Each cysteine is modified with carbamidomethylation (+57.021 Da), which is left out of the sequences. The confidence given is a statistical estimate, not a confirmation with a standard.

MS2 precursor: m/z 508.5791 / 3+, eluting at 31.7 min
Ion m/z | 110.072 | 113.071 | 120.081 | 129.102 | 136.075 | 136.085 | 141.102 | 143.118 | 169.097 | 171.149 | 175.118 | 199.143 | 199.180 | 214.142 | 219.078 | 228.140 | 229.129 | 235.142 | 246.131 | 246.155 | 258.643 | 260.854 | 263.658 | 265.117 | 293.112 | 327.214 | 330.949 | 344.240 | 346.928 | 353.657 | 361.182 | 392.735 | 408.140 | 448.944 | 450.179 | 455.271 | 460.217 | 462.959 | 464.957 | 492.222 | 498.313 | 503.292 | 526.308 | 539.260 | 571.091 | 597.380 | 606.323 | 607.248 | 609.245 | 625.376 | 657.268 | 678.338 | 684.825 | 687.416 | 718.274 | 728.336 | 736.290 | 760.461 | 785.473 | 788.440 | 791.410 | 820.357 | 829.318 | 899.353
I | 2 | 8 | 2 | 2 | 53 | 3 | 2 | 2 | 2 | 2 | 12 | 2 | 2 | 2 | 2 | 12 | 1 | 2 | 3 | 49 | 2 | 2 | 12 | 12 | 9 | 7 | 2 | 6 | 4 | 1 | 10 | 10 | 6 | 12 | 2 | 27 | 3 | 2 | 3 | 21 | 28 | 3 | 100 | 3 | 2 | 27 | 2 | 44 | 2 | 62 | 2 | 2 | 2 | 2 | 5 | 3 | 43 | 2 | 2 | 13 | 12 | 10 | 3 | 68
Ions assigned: 175.118: y1 +R, 246.155: y2 +A, 361.182: y3 +D, 492.222: y4 +M, 607.248: y5 +D, 736.290: y6 +E, 899.353: y7 +Y, 450.179: y7^2+, 327.214: b3 +RAV, 455.271: b4 +Q, 228.140: b4^2+, 526.308: b5 +A, 263.658: b5^2+, 625.376: b6 +V, 788.440: b7 +Y, 229.129: y2-NH3, 718.274: y6-H2O, 498.313: a5, 597.380: a6, 265.117: internal-YE-CO, 293.112: internal-YE, 408.140: internal-YED, 136.075: Y immonium
Top candidate: RAVQAVYEDMDAR
ID confidence: confident, 99%
Elemental formula: C63H102N20O22S | Share of listed intensity explained: 82% | From protein: ATP-dependent RNA helicase homolog DQX1 (DQX1, Q8TE96) | Residues: 306-318 | Order not shown by the fragments: R1-V3

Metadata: The sample comes from Homo sapiens. Acquired with HCD fragmentation.